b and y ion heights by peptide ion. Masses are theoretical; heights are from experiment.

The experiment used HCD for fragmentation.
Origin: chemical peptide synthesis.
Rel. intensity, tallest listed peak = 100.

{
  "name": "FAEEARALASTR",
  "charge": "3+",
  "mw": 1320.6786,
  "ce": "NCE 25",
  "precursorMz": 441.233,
  "ms2": [[587.812, 76, "y11^2"], [552.294, 100, "y10^2"], [487.773, 15, "y9^2"], [434.236, 3, "y4"], [423.251, 11, "y8^2"], [363.199, 1, "y3"], [219.113, 12, "b2"]]
}

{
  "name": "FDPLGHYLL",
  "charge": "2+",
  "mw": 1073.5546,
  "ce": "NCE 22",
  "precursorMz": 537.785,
  "ms2": [[943.467, 6, "b8"], [927.493, 2, "y8"], [830.383, 2, "b7"], [812.466, 42, "y7"], [715.414, 1, "y6"], [602.330, 4, "y5"], [472.237, 11, "b8^2"], [464.250, 4, "y8^2"], [406.737, 100, "y7^2"], [360.155, 1, "b3"], [263.103, 31, "b2"], [245.186, 2, "y2"], [132.102, 7, "y1"]]
}

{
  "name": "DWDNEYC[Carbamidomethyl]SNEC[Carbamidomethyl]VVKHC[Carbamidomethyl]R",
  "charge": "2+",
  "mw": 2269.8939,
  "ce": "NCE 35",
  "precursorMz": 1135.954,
  "ms2": [[1611.682, 4, "y12"], [1448.619, 11, "y11"], [1288.589, 20, "y10"], [1201.557, 13, "y9"], [1087.514, 11, "y8"], [1078.441, 6, "y16^2"], [985.401, 5, "y15^2"], [958.471, 26, "y7"], [927.888, 12, "y14^2"], [870.866, 5, "y13^2"], [823.289, 8, "b6"], [798.440, 14, "y6"], [724.813, 9, "y11^2"], [699.372, 45, "y5"], [660.226, 38, "b5"], [644.798, 4, "y10^2"], [600.303, 78, "y4"], [531.183, 12, "b4"], [472.209, 100, "y3"], [417.140, 22, "b3"], [335.150, 52, "y2"], [302.114, 36, "b2"], [175.119, 26, "y1"]]
}

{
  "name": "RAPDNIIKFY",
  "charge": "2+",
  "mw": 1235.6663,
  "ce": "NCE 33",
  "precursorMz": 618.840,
  "ms2": [[1055.600, 2, "b9"], [908.531, 48, "b8"], [797.456, 16, "y6"], [780.436, 100, "b7"], [667.352, 62, "b6"], [554.268, 34, "b5"], [528.303, 43, "b9^2"], [457.245, 17, "y3"], [440.225, 16, "b4"], [334.180, 3, "b6^2"], [329.150, 24, "y2"], [228.146, 1, "b2"], [182.081, 7, "y1"]]
}

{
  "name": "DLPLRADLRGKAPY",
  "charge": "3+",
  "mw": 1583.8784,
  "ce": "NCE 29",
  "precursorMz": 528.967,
  "ms2": [[781.420, 25, "b7"], [702.410, 2, "b13^2"], [678.891, 15, "y12^2"], [666.393, 5, "b6"], [653.883, 8, "b12^2"], [618.365, 4, "b11^2"], [402.740, 100, "y7^2"], [350.171, 2, "y3"], [279.134, 22, "y2"], [229.118, 2, "b2"], [182.081, 5, "y1"]]
}

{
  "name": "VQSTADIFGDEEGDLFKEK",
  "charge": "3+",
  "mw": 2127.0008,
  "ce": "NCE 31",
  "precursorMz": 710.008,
  "ms2": [[1526.737, 14, "y13"], [1413.653, 90, "y12"], [1266.585, 100, "y11"], [1209.563, 20, "y10"], [1094.536, 24, "y9"], [1014.973, 10, "y18^2"], [965.494, 33, "y8"], [950.944, 62, "y17^2"], [907.428, 22, "y16^2"], [856.904, 22, "y15^2"], [836.451, 60, "y7"], [821.386, 36, "y14^2"], [779.430, 13, "y6"], [763.872, 23, "y13^2"], [715.362, 11, "b7"], [707.330, 68, "y12^2"], [664.403, 25, "y5"], [633.796, 19, "y11^2"], [551.319, 31, "y4"], [418.729, 6, "y7^2"], [404.250, 28, "y3"], [315.166, 15, "b3"], [276.155, 26, "y2"], [228.134, 94, "b2"], [147.113, 47, "y1"]]
}

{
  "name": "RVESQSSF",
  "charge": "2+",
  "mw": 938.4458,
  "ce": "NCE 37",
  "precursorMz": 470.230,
  "ms2": [[774.374, 19, "b7"], [687.342, 25, "b6"], [600.310, 40, "b5"], [472.251, 33, "b4"], [385.219, 30, "b3"], [256.177, 7, "b2"], [253.118, 26, "y2"], [166.086, 100, "y1"]]
}

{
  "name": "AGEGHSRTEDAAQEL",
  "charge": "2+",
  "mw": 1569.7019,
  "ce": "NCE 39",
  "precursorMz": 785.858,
  "ms2": [[1313.608, 1, "y12"], [1310.572, 7, "b13"], [1256.587, 1, "y11"], [1182.513, 35, "b12"], [1119.528, 4, "y10"], [1111.476, 26, "b11"], [1040.439, 70, "b10"], [1032.496, 1, "y9"], [925.412, 13, "b9"], [796.370, 2, "b8"], [720.311, 1, "b14^2"], [695.322, 7, "b7"], [655.790, 5, "b13^2"], [591.760, 21, "b12^2"], [556.242, 63, "b11^2"], [539.221, 5, "b6"], [520.723, 100, "b10^2"], [463.210, 12, "b9^2"], [452.189, 11, "b5"], [398.688, 3, "b8^2"], [348.165, 2, "b7^2"], [315.130, 2, "b4"], [261.145, 2, "y2"], [258.108, 15, "b3"], [132.102, 26, "y1"], [129.066, 8, "b2"]]
}

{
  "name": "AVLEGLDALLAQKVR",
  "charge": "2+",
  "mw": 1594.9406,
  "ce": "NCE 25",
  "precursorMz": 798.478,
  "ms2": [[1425.842, 7, "y13"], [1312.758, 17, "y12"], [1183.716, 45, "y11"], [1126.694, 14, "y10"], [1066.614, 7, "b11"], [1013.610, 45, "y9"], [898.583, 34, "y8"], [882.493, 14, "b9"], [827.546, 17, "y7"], [769.409, 14, "b8"], [714.462, 21, "y6"], [713.425, 100, "y13^2"], [698.372, 21, "b7"], [656.883, 28, "y12^2"], [601.378, 34, "y5"], [592.362, 24, "y11^2"], [583.345, 10, "b6"], [530.341, 17, "y4"], [470.261, 17, "b5"], [413.239, 14, "b4"], [402.282, 7, "y3"], [284.197, 28, "b3"], [274.187, 10, "y2"], [175.119, 21, "y1"], [171.113, 24, "b2"]]
}

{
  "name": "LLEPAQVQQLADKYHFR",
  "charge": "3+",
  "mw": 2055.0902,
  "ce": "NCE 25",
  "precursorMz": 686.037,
  "ms2": [[972.010, 6, "y16^2"], [936.469, 1, "y7"], [915.468, 41, "y15^2"], [850.947, 100, "y14^2"], [802.421, 5, "y13^2"], [766.902, 5, "y12^2"], [750.405, 2, "y5"], [702.873, 6, "y11^2"], [653.339, 4, "y10^2"], [622.310, 1, "y4"], [356.218, 12, "b3"], [227.175, 34, "b2"]]
}

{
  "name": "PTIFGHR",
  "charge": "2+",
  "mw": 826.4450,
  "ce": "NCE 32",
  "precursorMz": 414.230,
  "ms2": [[730.399, 100, "y6"], [629.352, 82, "y5"], [516.268, 77, "y4"], [369.199, 24, "y3"], [312.178, 3, "y2"], [258.638, 2, "y4^2"], [199.108, 35, "b2"], [175.119, 36, "y1"]]
}

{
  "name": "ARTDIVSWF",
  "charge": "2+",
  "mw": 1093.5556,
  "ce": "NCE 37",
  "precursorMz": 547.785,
  "ms2": [[929.484, 11, "b8"], [743.405, 92, "b7"], [656.373, 63, "b6"], [557.304, 87, "b5"], [444.220, 100, "b4"], [352.166, 10, "y2"], [329.193, 2, "b3"], [228.146, 5, "b2"], [166.086, 62, "y1"]]
}

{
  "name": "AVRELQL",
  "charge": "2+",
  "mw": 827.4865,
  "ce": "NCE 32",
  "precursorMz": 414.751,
  "ms2": [[757.457, 4, "y6"], [697.399, 68, "b6"], [658.388, 18, "y5"], [569.341, 100, "b5"], [456.257, 75, "b4"], [327.214, 17, "b3"], [285.174, 5, "b5^2"], [260.160, 2, "y2"], [228.632, 6, "b4^2"], [171.113, 12, "b2"], [132.102, 52, "y1"]]
}

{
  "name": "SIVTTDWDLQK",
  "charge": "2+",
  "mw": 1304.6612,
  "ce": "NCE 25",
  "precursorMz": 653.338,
  "ms2": [[1159.563, 2, "b10"], [1105.552, 72, "y9"], [1006.484, 100, "y8"], [905.436, 41, "y7"], [804.389, 20, "y6"], [803.393, 2, "b7"], [689.362, 12, "y5"], [617.314, 2, "b6"], [553.280, 20, "y9^2"], [503.746, 3, "y8^2"], [503.282, 3, "y4"], [453.222, 3, "y7^2"], [401.239, 9, "b4"], [388.255, 4, "y3"], [300.192, 22, "b3"], [275.171, 2, "y2"], [201.123, 71, "b2"], [147.113, 10, "y1"]]
}